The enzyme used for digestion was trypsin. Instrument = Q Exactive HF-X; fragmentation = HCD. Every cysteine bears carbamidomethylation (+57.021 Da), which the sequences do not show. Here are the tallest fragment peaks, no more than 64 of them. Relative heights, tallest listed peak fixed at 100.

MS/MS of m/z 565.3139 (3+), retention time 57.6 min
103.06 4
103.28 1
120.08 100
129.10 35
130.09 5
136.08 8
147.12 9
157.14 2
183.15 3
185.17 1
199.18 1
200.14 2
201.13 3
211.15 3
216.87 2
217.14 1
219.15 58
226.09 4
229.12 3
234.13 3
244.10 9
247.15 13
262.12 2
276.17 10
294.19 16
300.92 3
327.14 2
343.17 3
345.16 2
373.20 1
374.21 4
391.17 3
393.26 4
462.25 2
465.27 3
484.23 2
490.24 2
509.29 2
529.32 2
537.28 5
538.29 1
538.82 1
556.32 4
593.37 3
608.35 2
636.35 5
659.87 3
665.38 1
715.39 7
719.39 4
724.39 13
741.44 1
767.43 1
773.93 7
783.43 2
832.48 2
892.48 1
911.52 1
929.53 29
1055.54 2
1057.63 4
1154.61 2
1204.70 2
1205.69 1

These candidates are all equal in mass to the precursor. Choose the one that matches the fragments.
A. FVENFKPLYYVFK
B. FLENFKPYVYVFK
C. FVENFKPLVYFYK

Option A, FVENFKPLYYVFK. Matches (b and y ions) = 11 for A, 5 for B and 9 for C.

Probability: 0.99
Peak assignments:
* 147.12 = y1+
* 294.19 = y2+
* 393.26 = y3+
* 556.32 = y4+
* 719.39 = y5+
* 929.53 = y7+
* 465.27 = y7++
* 1057.63 = y8+
* 1204.70 = y9+
* 659.87 = y10++
* 724.39 = y11++
* 773.93 = y12++
* 247.15 = b2+
* 490.24 = b4+
* 129.10 = y1-H2O+
* 130.09 = y1-NH3+
* 276.17 = y2-H2O+
* 715.39 = y11-H2O++
* 219.15 = a2+
* 462.25 = a4+
* 183.15 = internal PL-CO
* 201.13 = internal VE-CO
* 211.15 = internal PL
* 226.09 = internal EN-H2O
* 229.12 = internal VE
* 234.13 = internal NF-CO
* 244.10 = internal EN
* 262.12 = internal NF
* 327.14 = internal YY
* 343.17 = internal VEN
* 374.21 = internal PLY
* 391.17 = internal ENF
* 537.28 = internal PLYY
* 636.35 = internal PLYYV
* 120.08 = imm F
* 136.08 = imm Y